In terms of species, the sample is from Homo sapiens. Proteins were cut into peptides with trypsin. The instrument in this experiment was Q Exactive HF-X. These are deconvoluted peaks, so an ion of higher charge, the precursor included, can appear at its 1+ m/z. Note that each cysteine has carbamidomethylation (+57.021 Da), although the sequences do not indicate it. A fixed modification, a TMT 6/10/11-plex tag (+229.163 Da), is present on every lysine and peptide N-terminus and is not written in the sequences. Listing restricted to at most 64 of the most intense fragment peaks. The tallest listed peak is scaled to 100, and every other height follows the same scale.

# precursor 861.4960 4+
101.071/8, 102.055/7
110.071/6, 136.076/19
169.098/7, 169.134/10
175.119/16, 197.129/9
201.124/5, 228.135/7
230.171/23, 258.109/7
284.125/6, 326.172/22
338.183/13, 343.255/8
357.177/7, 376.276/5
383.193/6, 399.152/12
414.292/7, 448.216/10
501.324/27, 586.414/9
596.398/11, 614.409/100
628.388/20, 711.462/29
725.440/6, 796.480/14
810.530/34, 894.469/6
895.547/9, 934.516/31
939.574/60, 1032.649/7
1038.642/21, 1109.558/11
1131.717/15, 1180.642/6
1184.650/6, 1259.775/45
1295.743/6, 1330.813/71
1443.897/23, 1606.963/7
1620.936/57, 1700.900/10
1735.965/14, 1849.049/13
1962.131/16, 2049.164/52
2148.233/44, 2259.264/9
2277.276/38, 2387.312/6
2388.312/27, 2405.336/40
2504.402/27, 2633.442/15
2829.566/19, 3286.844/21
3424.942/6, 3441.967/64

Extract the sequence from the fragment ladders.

The precursor at m/z 861.4960, charge 4+, has a neutral mass of 3441.955 Da.

y series | from C-terminus | start H2O + H+ (19.018):
y1 175.119: +156.101 = R
y 448.216: +273.097 = a gap that could be C(+57.02) + L/I, or S + W
y 934.516: +486.300 = a gap that could be E + K(+229.16)
y 1620.936: +686.420 = a gap that this step does not resolve
y 1735.965: +115.029 = D
y 1849.049: +113.084 = L/I
y 1962.131: +113.082 = L/I
y 2049.164: +87.033 = S
y 2148.233: +99.069 = V
y 2277.276: +129.043 = E
y 2405.336: +128.060 = Q
y 2504.402: +99.066 = V
y 2633.442: +129.040 = E
y 2829.566: +196.124 = a gap that could be P + V
MH+ - last y ion: 613.40 = a gap that this step does not resolve

b ions, from the N-terminus, starting at a proton (1.007):
b1 343.255: +342.248 = L/I with the terminal +229.16
b2 414.292: +71.037 = A
b3 501.324: +87.032 = S
b4 614.409: +113.085 = L/I
b5 711.462: +97.053 = P
b6 810.530: +99.068 = V
b7 939.574: +129.044 = E
b8 1038.642: +99.068 = V
b10 1295.743: +257.101 = a gap that could be A + W, or C(+57.02) + P, or E + Q

Result: LASLPVEVQEVSLLD<gap 686.420><gap 486.300><gap 273.097>R, incomplete where a mass is shown. Read L as L or I.

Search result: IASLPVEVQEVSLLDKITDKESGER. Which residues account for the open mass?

686.420: K[TMT6plex]ITD, 686.417 by calculation
486.300: K[TMT6plex]E, 486.300 by calculation
273.097: SGE, 273.096 by calculation
Calculated mass 3441.954 Da; observed 3441.955 Da.

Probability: 0.99
What each peak is:
m/z 614.409: b4+
m/z 939.574: b7+
m/z 1620.936: y10+
m/z 2049.164: y14+
m/z 2148.233: y15+
m/z 2405.336: y17+
m/z 2277.276: y16+
m/z 810.530: b6+
m/z 934.516: y6+
m/z 711.462: b5+
m/z 2504.402: y18+
m/z 501.324: b3+
m/z 2388.312: y17-NH3+
m/z 230.171: cleaved tag
m/z 326.172: internal-PVE
m/z 1038.642: b8+
m/z 2829.566: y21+
m/z 1962.131: y13+
m/z 175.119: y1+
m/z 2633.442: y19+
m/z 1735.965: y11+
m/z 1849.049: y12+
m/z 596.398: b4-H2O+
m/z 169.134: internal-PV-CO
m/z 448.216: y4+
m/z 586.414: a4+
m/z 197.129: internal-PV
m/z 2259.264: y16-H2O+
m/z 343.255: b1+
m/z 101.071: Q immonium
m/z 414.292: b2+
m/z 258.109: internal-QE
m/z 228.135: internal-VQ
m/z 102.055: E immonium
m/z 357.177: internal-EVQ
m/z 1295.743: b10+
m/z 2387.312: y17-H2O+
m/z 201.124: internal-SL